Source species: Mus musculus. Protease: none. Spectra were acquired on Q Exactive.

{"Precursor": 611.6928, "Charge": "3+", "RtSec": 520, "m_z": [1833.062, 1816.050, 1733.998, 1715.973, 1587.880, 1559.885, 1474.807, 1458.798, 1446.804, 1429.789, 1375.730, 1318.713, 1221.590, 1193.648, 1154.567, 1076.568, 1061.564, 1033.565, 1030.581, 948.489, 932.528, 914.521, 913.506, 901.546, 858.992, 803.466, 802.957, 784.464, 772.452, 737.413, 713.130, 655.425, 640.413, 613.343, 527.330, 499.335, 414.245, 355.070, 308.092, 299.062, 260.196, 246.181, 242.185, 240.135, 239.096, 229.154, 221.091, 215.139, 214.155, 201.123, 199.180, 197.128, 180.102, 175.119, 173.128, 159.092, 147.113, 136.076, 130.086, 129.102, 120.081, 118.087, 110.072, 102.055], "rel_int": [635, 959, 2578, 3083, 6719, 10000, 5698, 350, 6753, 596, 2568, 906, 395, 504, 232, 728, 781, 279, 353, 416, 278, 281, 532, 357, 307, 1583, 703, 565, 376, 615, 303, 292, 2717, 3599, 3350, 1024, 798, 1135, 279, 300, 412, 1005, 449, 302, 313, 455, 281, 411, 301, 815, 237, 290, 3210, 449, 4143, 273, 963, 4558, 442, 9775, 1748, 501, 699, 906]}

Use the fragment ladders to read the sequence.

Since the precursor at m/z 611.6928 has charge 3+, its neutral mass is 1832.057 Da.

From the C-terminus, the y series, with water plus one proton (19.018) as its origin:
y1 118.087: +99.069 = V
y2 246.181: +128.094 = K
y ion 901.546: +655.365 = an unassigned stretch
y ion 1030.581: +129.035 = E
y ion 1193.648: +163.067 = Y
From the last y ion up to MH+: 639.42 = an unassigned stretch

b fragments, read from the N-terminus, starting with one proton (1.007):
b ion 414.245: +413.238 = an unassigned stretch
b ion 527.330: +113.085 = L/I
b ion 640.413: +113.083 = L/I
b ion 803.466: +163.053 = Y
b ion 932.528: +129.062 = E
b ion 1061.564: +129.036 = E
b ion 1318.713: +257.149 = a gap, perhaps E + K, or R + T
b ion 1375.730: +57.017 = G
b ion 1474.807: +99.077 = V
b ion 1587.880: +113.073 = L/I
b ion 1715.973: +128.093 = K
Last b ion to whole peptide (MH+, less water): 99.08 = V

Result: [413.238 Da]LLYEE[257.149 Da]GVLKV, incomplete where a mass is shown. L is written for L/I.

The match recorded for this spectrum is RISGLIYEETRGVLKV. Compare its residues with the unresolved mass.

RISG weighs 413.239, for the gap of 413.238.
TR weighs 257.149, for the gap of 257.149.
Calculated mass 1832.052 Da; observed 1832.057 Da.

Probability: 99%
Peak assignments:
ion	m/z
immonium E	102.06
y1	118.09
immonium Y	136.08
y2-NH3	229.15
y2	246.18
b4	414.25
a5	499.34
b5	527.33
b6	640.41
b7	803.47
y8	901.55
b8-H2O	914.52
b8	932.53
y9	1030.58
a9	1033.57
b9	1061.56
y10	1193.65
b11	1318.71
b12	1375.73
a13	1446.80
b13	1474.81
a14	1559.89
b14	1587.88
b15	1715.97
p	1833.06